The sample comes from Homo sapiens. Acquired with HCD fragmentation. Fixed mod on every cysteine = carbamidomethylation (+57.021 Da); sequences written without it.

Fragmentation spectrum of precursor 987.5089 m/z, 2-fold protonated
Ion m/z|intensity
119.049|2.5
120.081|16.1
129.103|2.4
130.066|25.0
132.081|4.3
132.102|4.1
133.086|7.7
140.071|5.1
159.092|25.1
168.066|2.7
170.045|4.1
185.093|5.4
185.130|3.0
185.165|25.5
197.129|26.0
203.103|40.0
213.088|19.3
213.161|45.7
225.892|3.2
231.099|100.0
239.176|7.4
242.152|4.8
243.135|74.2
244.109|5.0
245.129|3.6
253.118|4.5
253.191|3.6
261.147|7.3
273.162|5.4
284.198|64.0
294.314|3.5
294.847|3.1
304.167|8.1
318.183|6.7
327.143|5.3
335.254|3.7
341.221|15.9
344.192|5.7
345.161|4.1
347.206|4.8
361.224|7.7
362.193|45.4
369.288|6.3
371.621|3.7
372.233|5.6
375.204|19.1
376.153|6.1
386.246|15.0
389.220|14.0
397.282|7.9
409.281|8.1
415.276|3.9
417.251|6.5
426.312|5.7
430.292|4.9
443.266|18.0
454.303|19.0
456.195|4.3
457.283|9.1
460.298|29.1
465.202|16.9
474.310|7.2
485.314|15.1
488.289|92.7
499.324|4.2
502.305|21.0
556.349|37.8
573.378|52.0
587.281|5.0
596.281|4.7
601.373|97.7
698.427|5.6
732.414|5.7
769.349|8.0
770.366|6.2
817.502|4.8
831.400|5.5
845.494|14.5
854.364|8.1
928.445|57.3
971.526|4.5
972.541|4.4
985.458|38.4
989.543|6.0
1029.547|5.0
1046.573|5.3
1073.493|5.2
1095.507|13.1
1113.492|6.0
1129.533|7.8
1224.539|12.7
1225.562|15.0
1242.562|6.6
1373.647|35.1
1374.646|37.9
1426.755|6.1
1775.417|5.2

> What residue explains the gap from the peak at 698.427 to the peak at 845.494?
The two peaks differ by 147.067; this matches phenylalanine (F), residue mass 147.068.

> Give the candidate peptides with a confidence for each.
  VLALGFPFGSGPPEGWTEL 99%

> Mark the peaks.
132.102: y1 | 261.147: y2 | 362.193: y3 | 831.400: y7 | 928.445: y8 | 985.458: y9 | 1129.533: y11 | 1373.647: y13 | 213.161: b2 | 284.198: b3 | 397.282: b4 | 454.303: b5 | 601.373: b6 | 698.427: b7 | 845.494: b8 | 989.543: b10 | 1046.573: b11 | 1426.755: b15 | 243.135: y2-H2O | 587.281: y5-H2O | 971.526: b10-H2O | 185.165: a2 | 369.288: a4 | 426.312: a5 | 573.378: a6 | 817.502: a8 | 185.130: internal LA | 203.103: internal TE-CO | 213.088: internal TE-H2O | 231.099: internal TE | 242.152: internal ALG | 244.109: internal GW | 245.129: internal FP | 318.183: internal LGF | 389.220: internal ALGF | 120.081: imm F | 159.092: imm W | 1374.646: y13 iso1

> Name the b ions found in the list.
b2, b3, b4, b5, b6, b7, b8, b10, b11 and b15.

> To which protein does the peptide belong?
FK506-binding protein-like (FKBPL, Q9UIM3), residues 126 to 144.